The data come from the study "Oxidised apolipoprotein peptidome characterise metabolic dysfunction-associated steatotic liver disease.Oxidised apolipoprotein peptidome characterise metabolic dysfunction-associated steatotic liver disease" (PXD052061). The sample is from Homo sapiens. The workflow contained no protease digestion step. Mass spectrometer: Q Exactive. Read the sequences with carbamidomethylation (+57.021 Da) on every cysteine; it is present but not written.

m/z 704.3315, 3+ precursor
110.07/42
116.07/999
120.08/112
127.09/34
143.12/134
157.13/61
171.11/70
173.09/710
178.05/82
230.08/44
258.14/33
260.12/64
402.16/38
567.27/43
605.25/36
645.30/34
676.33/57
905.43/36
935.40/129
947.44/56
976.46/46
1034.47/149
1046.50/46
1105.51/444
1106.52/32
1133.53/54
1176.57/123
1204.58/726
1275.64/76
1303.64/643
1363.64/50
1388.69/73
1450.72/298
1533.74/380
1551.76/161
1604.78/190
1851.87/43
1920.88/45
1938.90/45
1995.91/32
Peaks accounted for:
y1 +P: 116.07
y2 +G: 173.09
y3 +S: 260.12
b2 +GI: 171.11
b3 +S: 258.14
b8: 905.43
b9 +A: 976.46
b10 +E: 1105.51
b11 +V: 1204.58
b12 +V: 1303.64
b13 +F: 1450.72
b14 +T: 1551.76
b17 +AND: 1851.87
b18 +S: 1938.90
b19 +G: 1995.91
b14-18: 1533.74
b15-18: 1604.78
b18-18: 1920.88
a2: 143.12
a12: 1275.64
int ND: 230.08
int TAND: 402.16
immonium H: 110.07
immonium F: 120.08
Best match: GISPFHEHAEVVFTANDSGP - 0.99
Modifications: none | Molecular formula: C94H135N25O31 | Error: -1.4 ppm | Intensity explained: 84% | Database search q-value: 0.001 | Organism: Homo sapiens | Measured neutral mass: 2109.973 Da